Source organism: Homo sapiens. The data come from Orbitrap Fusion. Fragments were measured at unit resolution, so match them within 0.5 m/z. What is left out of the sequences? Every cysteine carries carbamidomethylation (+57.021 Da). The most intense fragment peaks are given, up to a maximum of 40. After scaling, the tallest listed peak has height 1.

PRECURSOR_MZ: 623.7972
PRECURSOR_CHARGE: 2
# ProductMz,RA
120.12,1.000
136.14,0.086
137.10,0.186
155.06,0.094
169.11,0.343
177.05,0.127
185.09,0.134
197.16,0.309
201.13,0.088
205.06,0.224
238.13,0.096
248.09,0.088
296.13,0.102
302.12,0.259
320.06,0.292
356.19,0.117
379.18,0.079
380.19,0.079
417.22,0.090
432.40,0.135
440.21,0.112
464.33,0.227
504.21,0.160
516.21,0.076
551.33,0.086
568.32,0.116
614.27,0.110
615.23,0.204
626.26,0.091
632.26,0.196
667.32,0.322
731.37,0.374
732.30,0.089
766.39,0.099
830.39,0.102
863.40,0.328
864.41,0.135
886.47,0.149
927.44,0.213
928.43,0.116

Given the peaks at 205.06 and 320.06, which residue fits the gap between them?
Observed 115.00, residue mass 115.03, matched to aspartate (D).

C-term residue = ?
K, that is, lysine.

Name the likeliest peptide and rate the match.
FGDPVVQSDM(ox)K(+8) (confidence 0.99)

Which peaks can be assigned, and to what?
731.37 -> y6; 320.06 -> b3; 302.12 -> y2 or b3-H2O; 464.33 -> y8(2+); 205.06 -> b2; 927.44 -> y8; 632.26 -> y5; 137.10 -> y1-H2O; 504.21 -> y4; 177.05 -> a2; 928.43 -> y8 13C; 614.27 -> y5-H2O; 830.39 -> y7 or b8; 155.06 -> y1; 417.22 -> y3 or b4; 732.30 -> y6 13C; 516.21 -> b5

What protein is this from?
Heat shock 70 kDa protein 1A (HSPA1A, P0DMV8), residues 78 to 88; the same sequence is also encoded elsewhere (other genes: 1).

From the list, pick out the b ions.
b2, b3 and b5.

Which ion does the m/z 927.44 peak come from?
m/z 927.44 is assigned as y8, that is, the last 8 residues (PVVQSDMK), charge 1+.